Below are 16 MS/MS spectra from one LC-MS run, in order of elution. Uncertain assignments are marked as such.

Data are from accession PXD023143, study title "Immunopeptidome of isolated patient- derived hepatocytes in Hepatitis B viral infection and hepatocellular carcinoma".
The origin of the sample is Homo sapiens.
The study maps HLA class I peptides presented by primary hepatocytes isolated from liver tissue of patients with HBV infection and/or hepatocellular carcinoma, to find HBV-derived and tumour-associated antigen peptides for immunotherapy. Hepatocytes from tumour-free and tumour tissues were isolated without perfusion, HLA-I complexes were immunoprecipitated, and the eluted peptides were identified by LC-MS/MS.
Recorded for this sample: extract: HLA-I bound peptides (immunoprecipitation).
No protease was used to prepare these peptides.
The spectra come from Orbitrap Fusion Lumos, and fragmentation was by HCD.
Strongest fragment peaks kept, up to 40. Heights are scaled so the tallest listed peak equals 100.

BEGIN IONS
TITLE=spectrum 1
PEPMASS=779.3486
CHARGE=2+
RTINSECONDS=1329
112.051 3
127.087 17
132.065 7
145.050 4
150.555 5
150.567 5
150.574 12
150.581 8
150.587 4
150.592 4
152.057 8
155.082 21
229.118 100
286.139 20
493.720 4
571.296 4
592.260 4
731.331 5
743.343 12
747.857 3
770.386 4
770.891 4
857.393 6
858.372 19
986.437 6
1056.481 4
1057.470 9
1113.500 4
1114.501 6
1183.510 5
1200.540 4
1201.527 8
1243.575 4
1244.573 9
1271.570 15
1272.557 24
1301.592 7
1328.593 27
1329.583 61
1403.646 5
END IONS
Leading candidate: none found

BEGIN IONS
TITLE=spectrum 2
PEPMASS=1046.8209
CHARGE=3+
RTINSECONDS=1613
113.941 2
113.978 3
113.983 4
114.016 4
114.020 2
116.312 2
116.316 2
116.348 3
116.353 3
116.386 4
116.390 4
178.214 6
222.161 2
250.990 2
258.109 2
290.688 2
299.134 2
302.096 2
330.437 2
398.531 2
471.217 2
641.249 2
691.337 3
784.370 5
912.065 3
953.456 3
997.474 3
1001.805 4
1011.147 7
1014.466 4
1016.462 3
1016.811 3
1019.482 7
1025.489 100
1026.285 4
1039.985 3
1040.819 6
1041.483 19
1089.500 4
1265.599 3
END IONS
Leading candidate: unassigned

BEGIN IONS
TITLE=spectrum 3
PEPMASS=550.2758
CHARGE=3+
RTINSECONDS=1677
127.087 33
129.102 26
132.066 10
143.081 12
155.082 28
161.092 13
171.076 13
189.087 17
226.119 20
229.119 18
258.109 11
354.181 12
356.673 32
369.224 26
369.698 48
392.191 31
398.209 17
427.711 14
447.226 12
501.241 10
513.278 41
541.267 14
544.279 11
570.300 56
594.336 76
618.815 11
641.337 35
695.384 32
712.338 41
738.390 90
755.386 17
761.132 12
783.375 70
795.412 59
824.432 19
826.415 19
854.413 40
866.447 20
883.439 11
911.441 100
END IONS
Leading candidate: AGSPGERGAAGSGGPIGPPG
Assignment confidence: 0.90
Fragment assignments: 143.081 AA internal; 155.082 y2-H2O; 356.673 b8^2; 392.191 b9^2; 427.711 b10^2; 544.279 parent-H2O^3; 594.336 y7; 712.338 b8; 738.390 y9; 755.386 a9; 783.375 b9; 795.412 y10; 826.415 a10; 854.413 b10; 866.447 y11; 883.439 a11; 911.441 b11

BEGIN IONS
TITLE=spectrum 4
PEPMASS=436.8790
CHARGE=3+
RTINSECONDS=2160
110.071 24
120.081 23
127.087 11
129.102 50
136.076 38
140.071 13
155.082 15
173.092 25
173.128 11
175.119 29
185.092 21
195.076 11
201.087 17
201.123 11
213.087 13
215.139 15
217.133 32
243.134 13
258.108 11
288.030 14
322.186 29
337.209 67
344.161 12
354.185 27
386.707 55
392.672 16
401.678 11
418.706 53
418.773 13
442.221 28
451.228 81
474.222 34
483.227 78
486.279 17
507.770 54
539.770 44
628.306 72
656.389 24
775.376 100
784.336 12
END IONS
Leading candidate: ETLEEAAM[Oxidation]RSR
Assignment confidence: 0.98
Fragment assignments: 175.119 y1; 213.087 b2-H2O; 322.186 y6-CH4SO^2; 354.185 y6^2; 386.707 y7-CH4SO^2; 418.706 y7^2; 451.228 y8-CH4SO^2; 474.222 y8-H2O^2; 483.227 y8^2; 507.770 y9-CH4SO^2; 539.770 y9^2

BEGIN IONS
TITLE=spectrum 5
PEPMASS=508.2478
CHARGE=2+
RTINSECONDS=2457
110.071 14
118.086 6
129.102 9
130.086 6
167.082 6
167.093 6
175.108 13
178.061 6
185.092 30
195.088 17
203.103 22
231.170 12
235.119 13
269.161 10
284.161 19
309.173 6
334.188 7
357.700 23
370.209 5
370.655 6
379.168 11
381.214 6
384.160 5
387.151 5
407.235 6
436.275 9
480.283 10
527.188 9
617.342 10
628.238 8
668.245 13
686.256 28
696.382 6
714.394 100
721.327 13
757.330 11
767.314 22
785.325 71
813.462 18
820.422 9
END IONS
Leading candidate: EHM[Oxidation]GTNVIV
Assignment confidence: 0.80
Alternatives: none of these (prob. 0.20)
Fragment assignments: 110.071 imm H; 118.086 y1; 231.170 y2; 384.160 b7-H2O^2; 668.245 b6-H2O; 686.256 b6; 721.327 b7-CH4SO; 757.330 a7; 767.314 b7-H2O; 785.325 b7

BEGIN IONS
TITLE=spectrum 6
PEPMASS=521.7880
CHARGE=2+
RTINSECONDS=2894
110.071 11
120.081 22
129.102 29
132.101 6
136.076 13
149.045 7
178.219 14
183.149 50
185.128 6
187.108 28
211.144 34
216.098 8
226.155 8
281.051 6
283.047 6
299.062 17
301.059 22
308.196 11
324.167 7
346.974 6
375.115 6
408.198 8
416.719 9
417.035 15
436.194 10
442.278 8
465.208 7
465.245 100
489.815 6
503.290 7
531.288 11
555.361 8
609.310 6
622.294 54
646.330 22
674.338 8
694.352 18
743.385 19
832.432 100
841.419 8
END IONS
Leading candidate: LPPLPSNHPA
Assignment confidence: 0.95
Fragment assignments: 110.071 imm H; 183.149 a2; 187.108 y2; 211.144 b2; 308.196 b3; 324.167 y3; 416.719 y8^2; 436.194 PSNH internal; 465.245 y9^2; 622.294 y6; 646.330 PLPSNH internal; 832.432 y8

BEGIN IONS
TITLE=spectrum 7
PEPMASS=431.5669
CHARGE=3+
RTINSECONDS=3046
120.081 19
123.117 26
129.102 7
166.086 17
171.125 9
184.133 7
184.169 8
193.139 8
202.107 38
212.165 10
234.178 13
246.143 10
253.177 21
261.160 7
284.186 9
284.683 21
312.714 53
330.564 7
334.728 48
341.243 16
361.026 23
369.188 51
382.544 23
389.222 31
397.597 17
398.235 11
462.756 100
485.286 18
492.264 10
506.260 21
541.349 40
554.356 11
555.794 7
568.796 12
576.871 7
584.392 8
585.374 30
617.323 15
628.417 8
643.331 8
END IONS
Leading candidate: RPDERRFAVF
Assignment confidence: 0.85
Alternatives: none of these (prob. 0.15)
Fragment assignments: 120.081 imm F; 166.086 y1; 369.188 b3; 398.235 y6^2; 462.756 y7^2; 506.260 b8-NH3^2; 555.794 b9-NH3^2; 568.796 y9^2

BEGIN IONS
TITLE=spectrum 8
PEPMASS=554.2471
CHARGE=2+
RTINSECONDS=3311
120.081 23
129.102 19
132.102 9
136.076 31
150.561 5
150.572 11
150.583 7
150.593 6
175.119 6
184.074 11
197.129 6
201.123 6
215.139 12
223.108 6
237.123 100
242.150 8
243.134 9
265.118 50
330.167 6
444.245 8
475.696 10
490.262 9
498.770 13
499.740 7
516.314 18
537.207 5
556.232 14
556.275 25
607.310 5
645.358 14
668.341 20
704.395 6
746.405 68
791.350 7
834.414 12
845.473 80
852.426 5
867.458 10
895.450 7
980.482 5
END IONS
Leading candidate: none found

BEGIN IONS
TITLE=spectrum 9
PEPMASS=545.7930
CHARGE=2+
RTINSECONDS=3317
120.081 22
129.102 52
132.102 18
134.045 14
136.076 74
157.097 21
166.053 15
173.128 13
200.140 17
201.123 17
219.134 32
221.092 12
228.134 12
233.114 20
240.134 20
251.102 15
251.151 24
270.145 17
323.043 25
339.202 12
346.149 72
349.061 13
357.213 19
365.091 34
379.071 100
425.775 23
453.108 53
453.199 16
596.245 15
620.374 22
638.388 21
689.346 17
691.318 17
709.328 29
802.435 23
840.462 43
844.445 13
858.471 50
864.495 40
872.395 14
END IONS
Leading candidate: EKVPAIYGVD
Assignment confidence: 0.85
Alternatives: none of these (prob. 0.15)
Fragment assignments: 134.045 y1; 136.076 imm Y; 233.114 y2; 240.134 b2-H2O; 339.202 b3-H2O; 357.213 b3; 453.199 y4; 620.374 b6-H2O; 638.388 b6; 840.462 b8-H2O; 858.471 b8

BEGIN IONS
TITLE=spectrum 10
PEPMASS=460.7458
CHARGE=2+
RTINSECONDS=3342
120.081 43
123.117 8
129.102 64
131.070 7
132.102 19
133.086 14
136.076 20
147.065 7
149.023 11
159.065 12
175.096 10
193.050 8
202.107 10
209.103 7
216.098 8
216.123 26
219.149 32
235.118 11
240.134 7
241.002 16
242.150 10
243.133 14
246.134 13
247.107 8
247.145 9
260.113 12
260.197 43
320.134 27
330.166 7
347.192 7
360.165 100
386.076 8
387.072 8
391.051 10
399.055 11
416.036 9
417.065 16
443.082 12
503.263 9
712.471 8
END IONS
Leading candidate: FVGAAGASQL
Assignment confidence: 0.85
Alternatives: none of these (prob. 0.15)
Fragment assignments: 120.081 imm F; 132.102 y1; 216.098 GAS internal; 219.149 a2; 242.150 y2-H2O; 243.133 y2-NH3; 247.145 b2; 330.166 y3-NH3; 347.192 y3; 503.263 b6

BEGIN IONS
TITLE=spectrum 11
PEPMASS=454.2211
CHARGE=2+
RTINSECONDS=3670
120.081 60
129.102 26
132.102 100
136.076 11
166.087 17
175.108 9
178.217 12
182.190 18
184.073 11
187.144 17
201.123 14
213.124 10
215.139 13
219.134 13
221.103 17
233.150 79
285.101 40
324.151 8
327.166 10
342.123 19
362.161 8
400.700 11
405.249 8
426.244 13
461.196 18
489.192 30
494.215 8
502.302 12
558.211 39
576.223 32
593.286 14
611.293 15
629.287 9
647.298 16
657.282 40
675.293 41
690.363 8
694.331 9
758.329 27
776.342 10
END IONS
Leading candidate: M[Oxidation]HGFSVTL
Assignment confidence: 0.95
Fragment assignments: 120.081 imm F; 132.102 y1; 201.123 VT internal; 215.139 y2-H2O; 221.103 b2-CH4SO; 233.150 y2; 285.101 b2; 342.123 b3; 461.196 a4; 489.192 b4; 558.211 b5-H2O; 576.223 b5; 611.293 b6-CH4SO; 647.298 a6; 657.282 b6-H2O; 675.293 b6; 758.329 b7-H2O; 776.342 b7

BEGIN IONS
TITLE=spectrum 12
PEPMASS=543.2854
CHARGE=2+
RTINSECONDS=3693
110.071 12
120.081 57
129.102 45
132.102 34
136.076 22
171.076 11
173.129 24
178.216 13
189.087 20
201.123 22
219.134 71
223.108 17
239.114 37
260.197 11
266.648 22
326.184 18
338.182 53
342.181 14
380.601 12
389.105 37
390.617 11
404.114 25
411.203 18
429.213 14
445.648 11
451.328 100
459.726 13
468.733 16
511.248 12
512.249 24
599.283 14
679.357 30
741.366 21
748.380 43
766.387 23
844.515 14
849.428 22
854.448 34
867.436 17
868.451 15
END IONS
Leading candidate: THVPPFSTSL
Assignment confidence: 0.99
Fragment assignments: 110.071 imm H; 120.081 imm F; 132.102 y1; 171.076 ST-H2O internal; 189.087 ST internal; 201.123 y2-H2O; 219.134 y2; 239.114 b2; 266.648 b5^2; 338.182 b3; 342.181 PPF internal; 429.213 PPFS internal; 468.733 b9-H2O^2; 679.357 b6; 766.387 b7; 849.428 b8-H2O; 867.436 b8

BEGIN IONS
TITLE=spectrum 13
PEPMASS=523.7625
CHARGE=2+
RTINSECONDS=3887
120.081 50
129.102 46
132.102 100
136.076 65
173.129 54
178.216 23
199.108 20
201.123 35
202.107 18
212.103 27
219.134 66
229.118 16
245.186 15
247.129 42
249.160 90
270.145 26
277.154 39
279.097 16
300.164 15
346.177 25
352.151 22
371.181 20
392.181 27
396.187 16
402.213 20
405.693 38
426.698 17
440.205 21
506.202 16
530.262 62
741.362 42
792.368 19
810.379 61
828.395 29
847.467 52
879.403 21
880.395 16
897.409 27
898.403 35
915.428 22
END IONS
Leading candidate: TPFPSPNSSL
Assignment confidence: 0.95
Fragment assignments: 120.081 imm F; 132.102 y1; 199.108 b2; 201.123 y2-H2O; 212.103 PN internal; 219.134 y2; 346.177 b3; 396.187 PSPN internal; 530.262 b5; 741.362 b7; 810.379 b8-H2O; 828.395 b8; 897.409 b9-H2O; 898.403 b9-NH3; 915.428 b9

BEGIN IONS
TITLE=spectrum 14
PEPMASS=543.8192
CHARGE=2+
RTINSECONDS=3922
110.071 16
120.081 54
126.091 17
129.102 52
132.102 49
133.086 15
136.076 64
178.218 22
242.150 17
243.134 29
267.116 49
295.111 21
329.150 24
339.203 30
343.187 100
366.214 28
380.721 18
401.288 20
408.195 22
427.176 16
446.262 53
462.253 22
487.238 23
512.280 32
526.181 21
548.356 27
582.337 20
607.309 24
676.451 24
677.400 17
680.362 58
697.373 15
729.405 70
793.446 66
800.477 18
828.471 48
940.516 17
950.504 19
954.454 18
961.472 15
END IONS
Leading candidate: [Gln->pyro-Glu]-QVAEKFILR
Assignment confidence: 0.35
Alternatives: ALGPALQAAFK (prob. 0.05); none of these (prob. 0.60)
The evidence is split between these peptides.
Fragment assignments (top candidate): 120.081 imm F; 401.288 y3; 548.356 y4; 676.451 y5

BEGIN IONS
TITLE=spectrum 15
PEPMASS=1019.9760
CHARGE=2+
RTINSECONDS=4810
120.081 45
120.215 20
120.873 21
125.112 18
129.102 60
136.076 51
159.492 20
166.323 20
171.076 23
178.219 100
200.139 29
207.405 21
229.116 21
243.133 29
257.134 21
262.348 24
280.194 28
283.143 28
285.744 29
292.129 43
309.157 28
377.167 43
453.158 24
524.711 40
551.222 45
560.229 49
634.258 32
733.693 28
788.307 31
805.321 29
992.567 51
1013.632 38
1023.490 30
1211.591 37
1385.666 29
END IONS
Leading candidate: none found

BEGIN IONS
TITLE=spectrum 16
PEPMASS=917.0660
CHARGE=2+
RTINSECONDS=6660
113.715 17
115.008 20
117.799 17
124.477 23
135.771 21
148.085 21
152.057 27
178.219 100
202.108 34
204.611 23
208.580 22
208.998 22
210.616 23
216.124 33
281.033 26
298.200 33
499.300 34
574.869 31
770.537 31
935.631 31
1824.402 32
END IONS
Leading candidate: unknown